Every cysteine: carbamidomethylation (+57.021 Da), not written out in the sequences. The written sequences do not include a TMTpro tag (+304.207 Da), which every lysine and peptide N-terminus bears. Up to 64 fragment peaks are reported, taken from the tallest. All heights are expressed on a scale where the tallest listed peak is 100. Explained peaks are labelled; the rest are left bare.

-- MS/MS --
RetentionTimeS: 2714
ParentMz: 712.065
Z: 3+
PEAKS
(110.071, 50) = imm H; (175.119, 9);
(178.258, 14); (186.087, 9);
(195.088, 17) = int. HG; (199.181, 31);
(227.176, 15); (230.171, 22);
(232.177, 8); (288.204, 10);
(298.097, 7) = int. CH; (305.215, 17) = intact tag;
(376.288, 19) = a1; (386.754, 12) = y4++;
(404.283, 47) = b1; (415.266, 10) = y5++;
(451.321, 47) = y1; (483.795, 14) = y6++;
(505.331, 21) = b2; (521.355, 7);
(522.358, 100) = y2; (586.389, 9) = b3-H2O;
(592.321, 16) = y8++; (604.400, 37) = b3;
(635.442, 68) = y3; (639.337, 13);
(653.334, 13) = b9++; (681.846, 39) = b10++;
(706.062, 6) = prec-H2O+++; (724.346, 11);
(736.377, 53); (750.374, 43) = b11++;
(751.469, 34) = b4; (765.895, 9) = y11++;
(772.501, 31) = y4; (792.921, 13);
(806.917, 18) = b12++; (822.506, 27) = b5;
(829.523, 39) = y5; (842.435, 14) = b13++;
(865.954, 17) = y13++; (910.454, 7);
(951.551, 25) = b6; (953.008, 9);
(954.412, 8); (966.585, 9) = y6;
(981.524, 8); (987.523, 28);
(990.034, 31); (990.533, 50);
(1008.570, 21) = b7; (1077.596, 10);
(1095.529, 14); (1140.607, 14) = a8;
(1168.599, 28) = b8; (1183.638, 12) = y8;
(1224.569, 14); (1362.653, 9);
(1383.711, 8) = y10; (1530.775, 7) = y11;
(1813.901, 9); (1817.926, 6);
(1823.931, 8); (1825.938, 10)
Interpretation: VTVFAEGCHGHLAK (prob. 0.99)
PTMs: only the fixed ones
Order not shown by the fragments: none

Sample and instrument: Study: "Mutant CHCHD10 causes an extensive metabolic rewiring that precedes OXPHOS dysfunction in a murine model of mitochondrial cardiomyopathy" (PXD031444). The sample originates from Mus musculus. Experimental condition: material: heart. Protease for the digest: trypsin. Instrument used: Orbitrap Fusion Lumos. Fragmentation used: HCD.